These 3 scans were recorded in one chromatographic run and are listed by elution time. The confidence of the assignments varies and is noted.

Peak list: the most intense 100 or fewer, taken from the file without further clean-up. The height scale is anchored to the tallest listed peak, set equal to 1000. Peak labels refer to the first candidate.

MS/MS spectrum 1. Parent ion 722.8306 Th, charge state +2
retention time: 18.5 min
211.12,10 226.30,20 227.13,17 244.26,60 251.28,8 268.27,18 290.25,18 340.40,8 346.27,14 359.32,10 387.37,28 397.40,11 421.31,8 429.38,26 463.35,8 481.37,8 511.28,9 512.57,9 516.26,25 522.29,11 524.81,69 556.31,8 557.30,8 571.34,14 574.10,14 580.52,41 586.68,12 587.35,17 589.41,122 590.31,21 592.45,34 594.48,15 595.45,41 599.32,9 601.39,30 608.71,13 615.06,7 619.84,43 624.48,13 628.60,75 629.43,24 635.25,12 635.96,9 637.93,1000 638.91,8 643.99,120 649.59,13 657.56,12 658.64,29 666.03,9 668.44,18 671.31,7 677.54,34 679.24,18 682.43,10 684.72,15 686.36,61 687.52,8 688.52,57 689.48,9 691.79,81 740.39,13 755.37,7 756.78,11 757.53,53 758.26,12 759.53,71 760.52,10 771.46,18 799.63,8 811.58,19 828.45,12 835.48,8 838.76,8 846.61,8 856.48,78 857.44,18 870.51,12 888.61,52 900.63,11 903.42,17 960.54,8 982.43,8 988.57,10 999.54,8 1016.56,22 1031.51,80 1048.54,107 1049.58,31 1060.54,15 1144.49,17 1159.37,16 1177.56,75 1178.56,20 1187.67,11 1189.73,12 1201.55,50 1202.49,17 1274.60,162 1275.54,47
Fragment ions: 244.26 -> y2, 429.38 -> y4, 589.41 -> y5, 688.52 -> y6, 759.53 -> y7, 888.61 -> y8, 1048.54 -> y9, 524.81 -> y9 2+, 1177.56 -> y10, 1274.60 -> y11, 637.93 -> y11 2+, 686.36 -> b5, 757.53 -> b6, 856.48 -> b7, 1016.56 -> b8, 1201.55 -> b10, 601.39 -> b10 2+, 1031.51 -> y9-NH3, 590.31 -> y5 M+1, 687.52 -> b5 M+1, 689.48 -> y6 M+1, 760.52 -> y7 M+1, 857.44 -> b7 M+1, 1049.58 -> y9 M+1, 1178.56 -> y10 M+1, 1202.49 -> b10 M+1, 1275.54 -> y11 M+1
Putative peptide: (cam)-LPEC(cam)EAVC(cam)GKPK - strong
Bonds covered: 9 of 11 | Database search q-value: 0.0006 | Order not shown by the fragments: G9-K10, P11-K12

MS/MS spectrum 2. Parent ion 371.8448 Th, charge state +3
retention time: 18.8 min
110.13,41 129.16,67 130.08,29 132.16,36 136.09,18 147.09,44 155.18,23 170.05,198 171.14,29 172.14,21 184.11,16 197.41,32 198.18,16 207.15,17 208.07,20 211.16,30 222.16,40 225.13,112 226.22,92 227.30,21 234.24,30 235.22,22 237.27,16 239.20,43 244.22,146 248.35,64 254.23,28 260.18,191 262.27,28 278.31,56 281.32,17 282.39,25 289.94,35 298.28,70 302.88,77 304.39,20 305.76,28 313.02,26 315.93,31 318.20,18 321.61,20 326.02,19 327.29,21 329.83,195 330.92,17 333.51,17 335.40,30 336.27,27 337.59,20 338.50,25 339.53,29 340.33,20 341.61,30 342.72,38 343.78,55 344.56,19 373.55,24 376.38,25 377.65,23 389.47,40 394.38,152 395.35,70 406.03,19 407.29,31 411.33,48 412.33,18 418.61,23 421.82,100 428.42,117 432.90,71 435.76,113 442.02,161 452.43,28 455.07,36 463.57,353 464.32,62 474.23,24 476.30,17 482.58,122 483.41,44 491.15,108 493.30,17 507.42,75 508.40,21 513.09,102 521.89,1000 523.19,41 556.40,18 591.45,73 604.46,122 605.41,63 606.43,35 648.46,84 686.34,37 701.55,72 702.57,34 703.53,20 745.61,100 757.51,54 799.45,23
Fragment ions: 244.22 -> y2, 428.42 -> y4, 591.45 -> y5, 648.46 -> y6, 745.61 -> y7, 442.02 -> y8 2+, 521.89 -> y9 2+, 686.34 -> b6, 435.76 -> b8 2+, 110.13 -> imm. H
Putative peptide: AC(cam)HPGYALPK - very strong
Bonds covered: 7 of 9 | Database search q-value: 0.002 | Protein match: Complement factor H (CFH, P08603) | Order not shown by the fragments: A7-L8, P9-K10

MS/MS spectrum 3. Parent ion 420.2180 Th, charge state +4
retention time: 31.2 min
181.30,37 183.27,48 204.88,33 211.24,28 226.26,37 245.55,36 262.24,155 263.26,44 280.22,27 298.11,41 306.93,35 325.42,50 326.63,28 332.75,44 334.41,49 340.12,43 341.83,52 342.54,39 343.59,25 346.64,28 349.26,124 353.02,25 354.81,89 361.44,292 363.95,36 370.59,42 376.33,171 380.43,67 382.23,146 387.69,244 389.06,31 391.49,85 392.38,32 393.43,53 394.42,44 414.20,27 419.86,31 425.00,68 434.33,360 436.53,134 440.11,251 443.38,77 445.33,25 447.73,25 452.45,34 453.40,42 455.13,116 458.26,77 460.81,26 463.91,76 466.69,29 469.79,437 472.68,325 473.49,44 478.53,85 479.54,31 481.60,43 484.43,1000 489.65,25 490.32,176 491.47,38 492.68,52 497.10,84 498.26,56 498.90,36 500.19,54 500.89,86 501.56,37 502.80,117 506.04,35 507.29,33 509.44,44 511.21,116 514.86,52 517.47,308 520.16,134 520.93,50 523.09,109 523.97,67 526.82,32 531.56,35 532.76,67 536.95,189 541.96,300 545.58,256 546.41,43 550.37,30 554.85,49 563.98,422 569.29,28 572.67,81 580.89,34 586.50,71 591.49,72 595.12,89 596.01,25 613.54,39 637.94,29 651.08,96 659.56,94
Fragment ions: none made
Putative peptide: no peptide assigned

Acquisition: Species: Homo sapiens. Sample conditions: material: cerebrospinal fluid; clinical group: pneumococcal meningitis; time: hospital admission, before antibiotics. Enzyme used for proteolysis: trypsin. Fragment spectra were generated by CID and measured on LTQ Orbitrap. Fragment m/z values are accurate only to about 0.5.